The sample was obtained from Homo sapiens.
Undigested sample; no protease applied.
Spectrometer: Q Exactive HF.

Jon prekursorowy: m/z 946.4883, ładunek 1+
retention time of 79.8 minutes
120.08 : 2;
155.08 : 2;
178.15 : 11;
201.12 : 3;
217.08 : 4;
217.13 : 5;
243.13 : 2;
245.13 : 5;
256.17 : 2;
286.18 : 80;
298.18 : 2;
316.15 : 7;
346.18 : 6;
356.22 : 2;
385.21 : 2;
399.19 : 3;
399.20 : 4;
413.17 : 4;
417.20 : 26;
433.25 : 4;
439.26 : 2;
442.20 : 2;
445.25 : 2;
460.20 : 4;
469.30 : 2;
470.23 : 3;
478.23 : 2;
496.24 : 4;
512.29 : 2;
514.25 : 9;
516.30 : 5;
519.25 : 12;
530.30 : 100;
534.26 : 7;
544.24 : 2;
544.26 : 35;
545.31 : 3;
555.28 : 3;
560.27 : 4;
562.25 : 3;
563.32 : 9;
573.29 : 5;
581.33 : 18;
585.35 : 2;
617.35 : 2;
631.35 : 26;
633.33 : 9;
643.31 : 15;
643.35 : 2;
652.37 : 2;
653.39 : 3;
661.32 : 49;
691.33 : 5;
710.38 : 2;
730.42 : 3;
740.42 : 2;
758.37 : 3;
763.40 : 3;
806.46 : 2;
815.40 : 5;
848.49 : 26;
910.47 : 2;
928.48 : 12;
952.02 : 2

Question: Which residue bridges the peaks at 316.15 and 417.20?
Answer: The distance between the peaks is 101.05, which fits the residue mass of threonine (T), 101.05.

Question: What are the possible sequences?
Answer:
1) SEVTPFPGI, 0.99

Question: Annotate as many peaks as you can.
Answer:
  120.08 immonium F
  155.08 internal-PG
  201.12 internal-VT
  217.08 b2+
  217.13 internal-PF-CO
  245.13 internal-PF
  286.18 y3+
  298.18 internal-VTP
  316.15 b3+
  346.18 internal-TPF
  399.19 b4-H2O+
  399.20 internal-PFPG
  417.20 b4+
  433.25 y4+
  445.25 internal-VTPF
  496.24 b5-H2O+
  514.25 b5+
  530.30 y5+
  631.35 y6+
  633.33 a6+
  643.31 b6-H2O+
  661.32 b6+
  730.42 y7+
  758.37 b7+
  815.40 b8+
  928.48 precursor-H2O+

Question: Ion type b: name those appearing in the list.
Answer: b2, b3, b4, b5, b6, b7 and b8.